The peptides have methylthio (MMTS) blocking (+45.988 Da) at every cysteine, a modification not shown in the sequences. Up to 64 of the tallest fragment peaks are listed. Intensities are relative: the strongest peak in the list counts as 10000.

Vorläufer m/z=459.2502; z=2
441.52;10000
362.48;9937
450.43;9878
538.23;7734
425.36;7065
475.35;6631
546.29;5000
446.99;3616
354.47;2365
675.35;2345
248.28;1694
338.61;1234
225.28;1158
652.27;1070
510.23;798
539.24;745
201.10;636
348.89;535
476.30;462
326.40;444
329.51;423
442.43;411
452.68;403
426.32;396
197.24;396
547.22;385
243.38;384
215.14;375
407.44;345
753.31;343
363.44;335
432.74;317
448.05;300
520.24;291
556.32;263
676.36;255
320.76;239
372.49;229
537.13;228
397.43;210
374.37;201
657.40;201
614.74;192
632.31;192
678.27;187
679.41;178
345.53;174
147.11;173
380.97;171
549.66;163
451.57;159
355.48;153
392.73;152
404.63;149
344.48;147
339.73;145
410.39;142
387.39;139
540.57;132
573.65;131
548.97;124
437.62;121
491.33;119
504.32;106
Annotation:
- y2 +TK, 248.28
- y3 +N, 362.48
- y4 +L, 475.35
- y5 +A, 546.29
- y6 +E, 675.35
- y6++, 338.61
- b2 +EL, 243.38
- b5 +EAL, 556.32
- y6-H2O, 657.40
- b2-H2O, 225.28
- b6-H2O, 652.27
- b7-H2O, 753.31
- a2, 215.14
- p-H2O++, 450.43
- y3 M+1, 363.44
- y4 M+1, 476.30
- y5 M+1, 547.22
- y6 M+1, 676.36
Assignment: ELEALNTK [99%]
Chemical formula: C39H68N10O15 | Precursor mass error: -0.8 ppm | Share of listed intensity explained: 50% | Bonds covered: 5 of 7 | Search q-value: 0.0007 | Observed mass: 916.486 Da | Order not fixed by the main ion series: E1-L2, T7-K8

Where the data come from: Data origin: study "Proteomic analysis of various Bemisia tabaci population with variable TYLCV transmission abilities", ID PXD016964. The sample was sourced from Bemisia tabaci. The protease used was trypsin. What were the spectra measured on? LTQ Orbitrap Velos. MS2 resolution: low (0.5 m/z tolerance).